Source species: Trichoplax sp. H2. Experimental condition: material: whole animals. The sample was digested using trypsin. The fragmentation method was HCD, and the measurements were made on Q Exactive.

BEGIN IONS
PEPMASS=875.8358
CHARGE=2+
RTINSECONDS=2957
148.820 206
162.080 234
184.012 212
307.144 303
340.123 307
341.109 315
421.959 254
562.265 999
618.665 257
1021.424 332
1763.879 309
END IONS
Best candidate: QNDC[Carbamidomethyl]PDGSDEAPSAC[Carbamidomethyl]K (tentative)
Labelled peaks: 307.144 = y2; 562.265 = y5; 1021.424 = y10; 340.123 = b3-H2O; 341.109 = b3-NH3